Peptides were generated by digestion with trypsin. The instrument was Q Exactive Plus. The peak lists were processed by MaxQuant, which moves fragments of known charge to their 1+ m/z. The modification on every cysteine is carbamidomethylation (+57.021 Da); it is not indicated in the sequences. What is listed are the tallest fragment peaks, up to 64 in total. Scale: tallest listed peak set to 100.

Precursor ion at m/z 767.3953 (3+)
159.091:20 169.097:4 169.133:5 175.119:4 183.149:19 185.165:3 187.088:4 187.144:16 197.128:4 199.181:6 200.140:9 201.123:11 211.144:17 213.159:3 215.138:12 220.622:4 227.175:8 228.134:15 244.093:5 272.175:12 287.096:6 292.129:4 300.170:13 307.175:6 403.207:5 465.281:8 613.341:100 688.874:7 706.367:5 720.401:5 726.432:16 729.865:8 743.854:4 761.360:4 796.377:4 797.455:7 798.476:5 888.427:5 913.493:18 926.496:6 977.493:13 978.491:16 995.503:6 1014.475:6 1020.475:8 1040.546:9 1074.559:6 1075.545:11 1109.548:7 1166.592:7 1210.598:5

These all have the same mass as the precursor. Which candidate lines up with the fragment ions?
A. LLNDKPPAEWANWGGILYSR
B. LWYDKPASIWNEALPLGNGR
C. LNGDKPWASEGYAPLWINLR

The peptide is LWYDKPASIWNEALPLGNGR (B).

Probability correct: 99%
Labelled peaks: W immonium = 159.091; int(PA) = 169.097; y1 = 175.119; int(LP-CO) = 183.149; int(SI) = 201.123; int(LP) = 211.144; int(NE) = 244.093; a2 = 272.175; b2 = 300.170; y6 2+ = 307.175; y4 = 403.207; y6 = 613.341; b5 = 706.367; y7 = 726.432; b12-NH3 2+ = 743.854; y8 = 797.455; y9 = 926.496; y10 = 1040.546; b9 = 1074.559